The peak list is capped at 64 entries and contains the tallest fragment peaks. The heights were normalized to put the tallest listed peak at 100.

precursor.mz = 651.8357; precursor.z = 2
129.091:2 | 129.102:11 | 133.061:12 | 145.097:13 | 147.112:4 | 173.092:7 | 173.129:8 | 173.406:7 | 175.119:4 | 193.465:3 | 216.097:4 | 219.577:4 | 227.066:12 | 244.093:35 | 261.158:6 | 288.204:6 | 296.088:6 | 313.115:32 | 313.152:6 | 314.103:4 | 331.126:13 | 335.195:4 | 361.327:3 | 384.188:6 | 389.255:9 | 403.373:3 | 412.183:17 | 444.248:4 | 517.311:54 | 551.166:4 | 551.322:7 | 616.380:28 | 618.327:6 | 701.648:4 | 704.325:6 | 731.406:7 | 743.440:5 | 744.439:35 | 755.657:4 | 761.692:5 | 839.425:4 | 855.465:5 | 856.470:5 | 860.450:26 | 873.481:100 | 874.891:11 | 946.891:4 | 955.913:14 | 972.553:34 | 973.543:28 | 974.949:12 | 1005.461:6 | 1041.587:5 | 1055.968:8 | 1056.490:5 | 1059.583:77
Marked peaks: {"y1": 175.119, "y2": 288.204, "y3": 389.255, "y5": 517.311, "y6": 616.380, "y7": 744.439, "y8": 873.481, "y9": 972.553, "y10": 1059.583, "b2": 244.093, "b3": 331.126, "y8-H2O": 855.465, "b2-NH3": 227.066, "b3-H2O": 313.115, "b3-NH3": 314.103, "b4-H2O": 412.183, "a2": 216.097, "internal AT-CO": 145.097, "internal AT": 173.092, "y8-H2O 13C": 856.470}
Peptide: DQSVEQVGATLR, 99%
Modified residues: none | Chemical formula: C53H91N17O21 | Theoretical neutral mass: 1301.6575 Da | Mass error: -0.5 ppm | Matched intensity: 66% | Protein: Ketol-acid reductoisomerase (NADP(+)) (ilvC, A0A0D8FW30) | Location: 311-322 | Species: Ferrimicrobium acidiphilum | Precursor neutral mass: 1301.657 Da | Stretches of unproven order: D1-Q2, G8-A9

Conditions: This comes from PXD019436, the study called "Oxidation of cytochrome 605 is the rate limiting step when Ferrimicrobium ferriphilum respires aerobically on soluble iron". The sample was taken from Ferrimicrobium acidiphilum DSM 19497. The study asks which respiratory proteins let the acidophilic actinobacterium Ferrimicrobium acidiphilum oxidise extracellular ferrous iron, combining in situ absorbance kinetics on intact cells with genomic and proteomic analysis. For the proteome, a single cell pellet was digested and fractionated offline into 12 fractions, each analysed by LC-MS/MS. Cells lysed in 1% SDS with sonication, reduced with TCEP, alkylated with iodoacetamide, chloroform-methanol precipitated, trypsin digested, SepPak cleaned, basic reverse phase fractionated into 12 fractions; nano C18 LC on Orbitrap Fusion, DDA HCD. Proteins were digested with trypsin. Recorded with HCD fragmentation (instrument: Orbitrap Fusion).